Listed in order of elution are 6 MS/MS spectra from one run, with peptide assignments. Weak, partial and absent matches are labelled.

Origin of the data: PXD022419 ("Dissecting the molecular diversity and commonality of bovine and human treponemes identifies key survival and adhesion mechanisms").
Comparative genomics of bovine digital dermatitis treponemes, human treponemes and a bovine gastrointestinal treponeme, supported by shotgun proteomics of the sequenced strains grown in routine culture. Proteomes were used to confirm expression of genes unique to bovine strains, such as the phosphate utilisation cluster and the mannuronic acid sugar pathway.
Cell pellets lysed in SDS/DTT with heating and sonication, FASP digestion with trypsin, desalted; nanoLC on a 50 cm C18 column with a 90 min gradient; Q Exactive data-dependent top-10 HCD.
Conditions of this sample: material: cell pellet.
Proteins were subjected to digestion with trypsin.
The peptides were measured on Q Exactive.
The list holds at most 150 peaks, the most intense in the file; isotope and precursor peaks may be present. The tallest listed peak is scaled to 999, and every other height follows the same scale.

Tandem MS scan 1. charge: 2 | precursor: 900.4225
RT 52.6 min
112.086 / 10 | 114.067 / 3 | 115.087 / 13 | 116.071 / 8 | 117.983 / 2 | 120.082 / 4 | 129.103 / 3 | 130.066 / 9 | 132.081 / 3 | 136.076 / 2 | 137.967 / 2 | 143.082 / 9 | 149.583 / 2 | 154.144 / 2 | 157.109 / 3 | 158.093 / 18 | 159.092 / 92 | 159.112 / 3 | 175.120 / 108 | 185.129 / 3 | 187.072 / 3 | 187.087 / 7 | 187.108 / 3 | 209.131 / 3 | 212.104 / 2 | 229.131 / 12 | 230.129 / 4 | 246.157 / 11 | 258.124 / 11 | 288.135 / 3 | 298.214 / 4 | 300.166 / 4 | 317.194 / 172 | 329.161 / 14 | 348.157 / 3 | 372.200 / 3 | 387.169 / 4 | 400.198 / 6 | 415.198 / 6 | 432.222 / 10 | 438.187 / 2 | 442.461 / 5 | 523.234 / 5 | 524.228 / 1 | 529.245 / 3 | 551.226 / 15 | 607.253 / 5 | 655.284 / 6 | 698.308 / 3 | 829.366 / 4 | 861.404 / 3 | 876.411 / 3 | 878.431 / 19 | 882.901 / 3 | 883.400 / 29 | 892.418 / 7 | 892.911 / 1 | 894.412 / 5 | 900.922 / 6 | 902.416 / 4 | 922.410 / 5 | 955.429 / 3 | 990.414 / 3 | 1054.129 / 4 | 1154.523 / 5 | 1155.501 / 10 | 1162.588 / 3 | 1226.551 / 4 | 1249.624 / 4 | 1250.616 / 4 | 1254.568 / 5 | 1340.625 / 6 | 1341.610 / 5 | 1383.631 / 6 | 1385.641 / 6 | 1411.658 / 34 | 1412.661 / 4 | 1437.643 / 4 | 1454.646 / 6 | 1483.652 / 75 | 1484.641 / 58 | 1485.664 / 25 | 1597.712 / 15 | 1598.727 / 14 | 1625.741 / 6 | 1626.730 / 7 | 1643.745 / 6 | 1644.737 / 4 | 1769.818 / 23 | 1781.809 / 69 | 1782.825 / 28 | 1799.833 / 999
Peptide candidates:
* AAWAESNGLPYSVDAAR, carrying a sodium ion in place of a proton (+21.982 Da) at an undetermined site (prob. 0.40)
Labelled peaks: y1 175.12, y2 246.16, y3 317.19, y4 432.22, y8 878.43, y11 1162.59, y12 1249.62, b2 143.08, b3 329.16, b4 400.20, b5 551.23, b9 922.41, b14 1483.65, b16 1625.74, y1-18 157.11, y1-17 158.09, y2-17 229.13, y3-17 300.17, y4-17 415.20, y8-17 861.40, y13-17 1383.63, y14-17 1454.65, a2 115.09, a9 894.41, prec 1799.83, PYS internal 348.16, imm(R-17) 112.09, imm(Y) 136.08, imm(W) 159.09

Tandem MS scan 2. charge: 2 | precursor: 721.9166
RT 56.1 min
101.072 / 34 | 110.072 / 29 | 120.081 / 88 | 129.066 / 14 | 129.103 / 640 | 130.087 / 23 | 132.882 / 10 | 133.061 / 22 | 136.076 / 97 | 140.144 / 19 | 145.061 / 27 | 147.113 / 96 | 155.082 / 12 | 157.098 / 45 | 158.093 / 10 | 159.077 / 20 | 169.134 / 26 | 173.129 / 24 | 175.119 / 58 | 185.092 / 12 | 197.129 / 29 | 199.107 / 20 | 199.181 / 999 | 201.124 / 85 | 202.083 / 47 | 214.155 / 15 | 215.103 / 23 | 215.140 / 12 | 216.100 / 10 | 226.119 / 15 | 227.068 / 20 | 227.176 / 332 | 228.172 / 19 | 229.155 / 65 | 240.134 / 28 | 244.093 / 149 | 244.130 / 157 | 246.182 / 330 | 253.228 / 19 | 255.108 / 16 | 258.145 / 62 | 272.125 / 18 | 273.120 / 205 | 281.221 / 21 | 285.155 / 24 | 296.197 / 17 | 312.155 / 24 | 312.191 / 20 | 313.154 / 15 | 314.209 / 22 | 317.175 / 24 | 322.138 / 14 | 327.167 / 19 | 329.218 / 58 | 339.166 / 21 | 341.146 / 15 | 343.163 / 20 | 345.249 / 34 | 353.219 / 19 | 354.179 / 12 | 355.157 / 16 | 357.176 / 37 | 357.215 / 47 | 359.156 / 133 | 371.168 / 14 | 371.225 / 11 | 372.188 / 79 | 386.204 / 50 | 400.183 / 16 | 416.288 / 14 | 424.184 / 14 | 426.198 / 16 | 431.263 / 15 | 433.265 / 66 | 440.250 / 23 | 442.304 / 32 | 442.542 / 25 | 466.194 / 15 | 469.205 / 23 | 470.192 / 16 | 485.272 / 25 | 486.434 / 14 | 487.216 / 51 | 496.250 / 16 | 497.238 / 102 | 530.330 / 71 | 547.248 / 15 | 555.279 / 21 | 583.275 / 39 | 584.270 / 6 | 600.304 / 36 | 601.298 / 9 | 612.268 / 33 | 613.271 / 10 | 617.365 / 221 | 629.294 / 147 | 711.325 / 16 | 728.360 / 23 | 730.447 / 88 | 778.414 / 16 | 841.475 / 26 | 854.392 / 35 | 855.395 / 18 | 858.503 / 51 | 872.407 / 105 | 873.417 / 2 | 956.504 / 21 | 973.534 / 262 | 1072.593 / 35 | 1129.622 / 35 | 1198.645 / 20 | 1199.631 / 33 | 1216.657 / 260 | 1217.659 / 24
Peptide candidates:
* LLSGVDQISNAVKV (prob. 0.99)
Labelled peaks: y2 246.18, y3 345.25, y4 416.29, y5 530.33, y6 617.37, y7 730.45, y8 858.50, y9 973.53, y10 1072.59, y11 1129.62, y12 1216.66, b2 227.18, b3 314.21, b4 371.23, y2-18 228.17, y2-17 229.16, y7-17^2 357.22, y8-17 841.48, y9-17 956.50, y12-18 1198.65, y12-17 1199.63, b3-18 296.20, b4-18 353.22, a2 199.18, GV-28 internal 129.10, SG internal 145.06, GV internal 157.10, LS-28 internal 173.13, LS internal 201.12, SN internal 202.08, VD internal 215.10, DQ-28 internal 216.10, SGV-18 internal 226.12, LSG-18 internal 240.13, DQ internal 244.09, SGV internal 244.13, SNA-18 internal 255.11, LSG internal 258.15, GVD internal 272.13, SNA internal 273.12, NAV internal 285.16, VDQ internal 343.16, DQI internal 357.18, SGVD internal 359.16, SNAV internal 372.19, ISNA internal 386.20, GVDQ internal 400.18, imm(Q) 101.07, y12 M+1 1217.66

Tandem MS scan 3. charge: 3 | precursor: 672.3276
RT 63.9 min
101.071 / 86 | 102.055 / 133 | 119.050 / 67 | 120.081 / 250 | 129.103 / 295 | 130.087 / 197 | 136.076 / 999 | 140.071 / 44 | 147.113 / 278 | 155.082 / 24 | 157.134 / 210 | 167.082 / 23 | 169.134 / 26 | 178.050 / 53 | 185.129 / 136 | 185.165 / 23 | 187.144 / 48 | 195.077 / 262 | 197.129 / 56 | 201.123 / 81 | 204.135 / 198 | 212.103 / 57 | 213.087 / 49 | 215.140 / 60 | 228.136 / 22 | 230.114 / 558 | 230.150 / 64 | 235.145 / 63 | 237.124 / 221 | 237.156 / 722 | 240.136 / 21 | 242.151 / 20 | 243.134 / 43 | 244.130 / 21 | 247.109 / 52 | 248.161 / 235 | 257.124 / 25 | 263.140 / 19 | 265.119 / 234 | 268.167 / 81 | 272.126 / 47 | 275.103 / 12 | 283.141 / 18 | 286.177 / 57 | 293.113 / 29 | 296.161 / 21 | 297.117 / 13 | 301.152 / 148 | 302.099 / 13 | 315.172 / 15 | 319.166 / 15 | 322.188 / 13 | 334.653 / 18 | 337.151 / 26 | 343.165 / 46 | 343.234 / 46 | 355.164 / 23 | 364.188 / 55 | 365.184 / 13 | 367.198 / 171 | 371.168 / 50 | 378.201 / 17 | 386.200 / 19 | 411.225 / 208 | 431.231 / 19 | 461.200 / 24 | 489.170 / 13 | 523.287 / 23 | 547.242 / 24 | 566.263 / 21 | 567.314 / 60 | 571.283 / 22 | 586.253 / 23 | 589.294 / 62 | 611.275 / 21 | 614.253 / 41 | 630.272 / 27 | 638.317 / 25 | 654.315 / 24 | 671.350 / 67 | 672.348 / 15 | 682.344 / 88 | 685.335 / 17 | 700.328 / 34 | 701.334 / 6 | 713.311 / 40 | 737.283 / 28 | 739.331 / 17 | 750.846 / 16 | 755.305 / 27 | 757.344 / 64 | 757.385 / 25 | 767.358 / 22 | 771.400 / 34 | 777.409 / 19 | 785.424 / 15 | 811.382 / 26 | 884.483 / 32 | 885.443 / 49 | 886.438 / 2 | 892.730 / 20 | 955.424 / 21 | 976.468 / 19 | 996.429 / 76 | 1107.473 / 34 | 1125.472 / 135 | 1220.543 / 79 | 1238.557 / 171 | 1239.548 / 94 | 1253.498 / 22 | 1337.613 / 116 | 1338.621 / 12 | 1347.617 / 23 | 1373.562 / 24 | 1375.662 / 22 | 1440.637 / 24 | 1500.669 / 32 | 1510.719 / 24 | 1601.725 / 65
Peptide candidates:
* TQAITYVLEYEDGVYTK and a sodium ion in place of a proton (+21.982 Da), position not fixed by the fragments (prob. 0.90)
Labelled peaks: y1 147.11, y2 248.16, y3 411.23, y5 567.31, y6 682.34, y8 996.43, y9 1125.47, y10 1238.56, y11 1337.61, y12^2 750.85, y13 1601.73, b2 230.11, b3 301.15, b7 777.41, y1-18 129.10, y1-17 130.09, y2-18 230.15, y9-18 1107.47, y10-18 1220.54, y10-17^2 611.28, b2-18 212.10, b2-17 213.09, b3-18 283.14, AI-28 internal 157.13, AI internal 185.13, IT-28 internal 187.14, IT-18 internal 197.13, IT internal 215.14, YV-28 internal 235.15, TY-28 internal 237.12, LE internal 243.13, TY-18 internal 247.11, YV internal 263.14, TY internal 265.12, AIT-18 internal 268.17, DGV internal 272.13, EY-18 internal 275.10, AIT internal 286.18, EY internal 293.11, TYV internal 364.19, ITY internal 378.20, imm(Q) 101.07, imm(E) 102.06, imm(Y) 136.08, y11 M+1 1338.62

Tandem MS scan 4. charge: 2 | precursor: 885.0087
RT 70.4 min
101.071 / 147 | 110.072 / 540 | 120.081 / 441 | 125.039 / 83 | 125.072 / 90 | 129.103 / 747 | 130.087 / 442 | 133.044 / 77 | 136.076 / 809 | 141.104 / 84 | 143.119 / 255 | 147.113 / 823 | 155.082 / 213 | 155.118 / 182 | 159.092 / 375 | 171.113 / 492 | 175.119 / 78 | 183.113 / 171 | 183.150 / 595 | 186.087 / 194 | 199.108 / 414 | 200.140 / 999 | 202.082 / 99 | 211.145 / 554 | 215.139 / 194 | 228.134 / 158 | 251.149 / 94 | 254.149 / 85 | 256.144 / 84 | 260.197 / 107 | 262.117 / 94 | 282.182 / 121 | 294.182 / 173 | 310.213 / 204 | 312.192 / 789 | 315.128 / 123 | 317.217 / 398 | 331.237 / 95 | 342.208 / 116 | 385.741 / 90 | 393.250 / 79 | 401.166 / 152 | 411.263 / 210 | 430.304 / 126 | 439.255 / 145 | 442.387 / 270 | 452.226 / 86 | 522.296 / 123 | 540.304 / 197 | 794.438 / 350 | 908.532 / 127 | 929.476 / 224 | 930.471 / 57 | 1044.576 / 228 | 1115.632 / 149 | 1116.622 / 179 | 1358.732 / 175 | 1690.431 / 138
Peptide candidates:
* TPLVELAHLSNYLGIK selected as M+1 (prob. 0.99)
Labelled peaks: y1 147.11, y2 260.20, y3 317.22, y4 430.30, y7 794.44, y9 1044.58, y10 1115.63, b2 199.11, b3 312.19, b4 411.26, b5 540.30, y1-18 129.10, y1-17 130.09, b3-18 294.18, b4-18 393.25, b5-18 522.30, a2 171.11, PL-28 internal 183.15, SN internal 202.08, PL internal 211.15, HL internal 251.15, PLV internal 310.21, PLVE internal 439.26, HLSN internal 452.23, imm(H) 110.07, imm(Y) 136.08

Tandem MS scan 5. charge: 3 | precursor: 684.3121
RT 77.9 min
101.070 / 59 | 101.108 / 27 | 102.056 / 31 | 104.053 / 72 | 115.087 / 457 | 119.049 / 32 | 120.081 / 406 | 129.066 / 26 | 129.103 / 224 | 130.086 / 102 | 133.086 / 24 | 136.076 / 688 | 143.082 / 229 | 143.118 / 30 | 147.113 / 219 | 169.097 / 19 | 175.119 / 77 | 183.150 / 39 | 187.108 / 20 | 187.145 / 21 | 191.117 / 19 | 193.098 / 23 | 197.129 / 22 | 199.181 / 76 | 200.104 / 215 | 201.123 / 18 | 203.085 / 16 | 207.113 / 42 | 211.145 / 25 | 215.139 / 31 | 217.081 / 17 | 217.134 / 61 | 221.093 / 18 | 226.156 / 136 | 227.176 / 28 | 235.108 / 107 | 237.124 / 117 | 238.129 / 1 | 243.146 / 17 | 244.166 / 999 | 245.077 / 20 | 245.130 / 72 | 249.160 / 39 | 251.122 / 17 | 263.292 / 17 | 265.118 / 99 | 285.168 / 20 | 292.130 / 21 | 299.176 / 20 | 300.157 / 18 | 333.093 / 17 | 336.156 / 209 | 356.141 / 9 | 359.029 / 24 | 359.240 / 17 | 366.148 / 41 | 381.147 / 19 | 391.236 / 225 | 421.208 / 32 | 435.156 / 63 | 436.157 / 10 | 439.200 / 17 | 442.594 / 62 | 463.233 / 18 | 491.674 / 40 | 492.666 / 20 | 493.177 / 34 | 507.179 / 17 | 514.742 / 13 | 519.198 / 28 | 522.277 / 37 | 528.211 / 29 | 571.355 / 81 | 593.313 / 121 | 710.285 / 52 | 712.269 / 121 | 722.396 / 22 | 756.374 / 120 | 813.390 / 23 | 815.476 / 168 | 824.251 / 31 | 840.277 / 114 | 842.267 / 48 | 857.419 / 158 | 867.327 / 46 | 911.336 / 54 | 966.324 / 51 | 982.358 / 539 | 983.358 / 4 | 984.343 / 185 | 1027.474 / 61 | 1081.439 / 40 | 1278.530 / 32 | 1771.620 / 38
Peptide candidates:
* AAGAGDC[+57.0215]IEDVLTYAMFPK plus a sodium ion in place of a proton (+21.982 Da), site not determined (prob. 0.90)
Labelled peaks: y1 147.11, y2 244.17, y3 391.24, y4 522.28, y5 593.31, y6 756.37, y7 857.42, b2 143.08, b3 200.10, b9 867.33, b10 982.36, b11 1081.44, y1-18 129.10, y1-17 130.09, y2-18 226.16, a2 115.09, AG-28 internal 101.07, AG internal 129.07, LT-28 internal 187.15, LT-18 internal 197.13, AM internal 203.09, YA-28 internal 207.11, LT internal 215.14, ED-28 internal 217.08, FP-28 internal 217.13, YA internal 235.11, TY-28 internal 237.12, ED internal 245.08, FP internal 245.13, TY internal 265.12, TYA internal 336.16, YAM internal 366.15, imm(K) 101.11, imm(E) 102.06, imm(M) 104.05, imm(F) 120.08, imm(Y) 136.08, TY-28 internal M+1 238.13, b10 M+1 983.36

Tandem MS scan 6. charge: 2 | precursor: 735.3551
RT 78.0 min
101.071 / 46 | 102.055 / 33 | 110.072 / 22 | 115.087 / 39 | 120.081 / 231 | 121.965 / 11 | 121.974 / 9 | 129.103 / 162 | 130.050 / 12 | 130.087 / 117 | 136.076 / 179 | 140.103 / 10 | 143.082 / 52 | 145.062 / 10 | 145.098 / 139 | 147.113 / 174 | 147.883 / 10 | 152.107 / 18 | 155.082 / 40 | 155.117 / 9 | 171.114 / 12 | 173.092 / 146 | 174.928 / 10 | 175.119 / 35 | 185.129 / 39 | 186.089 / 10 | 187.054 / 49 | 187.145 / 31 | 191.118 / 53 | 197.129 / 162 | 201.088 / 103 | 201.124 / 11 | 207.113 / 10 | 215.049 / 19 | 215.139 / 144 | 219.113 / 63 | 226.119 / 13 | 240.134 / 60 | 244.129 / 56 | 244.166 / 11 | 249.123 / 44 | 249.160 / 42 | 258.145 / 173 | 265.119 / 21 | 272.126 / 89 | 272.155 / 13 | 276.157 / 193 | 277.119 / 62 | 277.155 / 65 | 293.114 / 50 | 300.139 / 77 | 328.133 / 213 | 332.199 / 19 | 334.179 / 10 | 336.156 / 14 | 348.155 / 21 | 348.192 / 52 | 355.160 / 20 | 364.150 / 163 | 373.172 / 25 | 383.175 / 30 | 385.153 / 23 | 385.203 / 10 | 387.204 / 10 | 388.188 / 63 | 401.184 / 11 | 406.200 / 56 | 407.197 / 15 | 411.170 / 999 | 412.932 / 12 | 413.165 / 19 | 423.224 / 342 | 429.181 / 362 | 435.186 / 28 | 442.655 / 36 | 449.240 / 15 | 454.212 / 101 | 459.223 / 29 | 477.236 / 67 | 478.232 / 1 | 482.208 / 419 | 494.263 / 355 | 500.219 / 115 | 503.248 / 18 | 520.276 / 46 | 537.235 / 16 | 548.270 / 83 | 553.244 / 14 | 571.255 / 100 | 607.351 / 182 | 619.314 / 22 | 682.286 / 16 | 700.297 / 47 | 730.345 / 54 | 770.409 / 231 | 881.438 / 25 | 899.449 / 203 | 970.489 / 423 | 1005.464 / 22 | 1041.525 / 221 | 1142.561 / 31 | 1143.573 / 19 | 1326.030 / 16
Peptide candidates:
* C[+39.9949]ALTAAEYLAFEK (prob. 0.75)
Labelled peaks: y1 147.11, y2 276.16, y3 423.22, y4 494.26, y5 607.35, y6 770.41, y7 899.45, y8 970.49, y9 1041.53, b2 215.05, b3 328.13, b4 429.18, b5 500.22, b6 571.26, b7 700.30, y1-18 129.10, y1-17 130.09, y2-18 258.15, y3-17 406.20, y4-17 477.24, y7-18 881.44, b4-18 411.17, b5-18 482.21, b6-18 553.24, b7-18 682.29, a2 187.05, a3 300.14, a4 401.18, AA-28 internal 115.09, AA internal 143.08, TA-28 internal 145.10, TA-18 internal 155.08, TA internal 173.09, AL internal 185.13, LT-28 internal 187.15, AF-28 internal 191.12, LT-18 internal 197.13, AE internal 201.09, LT internal 215.14, AF internal 219.11, TAA-18 internal 226.12, TAA internal 244.13, FE-28 internal 249.12, YL-28 internal 249.16, EY-28 internal 265.12, AAE internal 272.13, FE internal 277.12, YL internal 277.16, EY internal 293.11, LAF internal 332.20, AFE internal 348.16, YLA internal 348.19, AEY internal 364.15, TAAE internal 373.17, AAEY internal 435.19, imm(E) 102.06, imm(F) 120.08, imm(Y) 136.08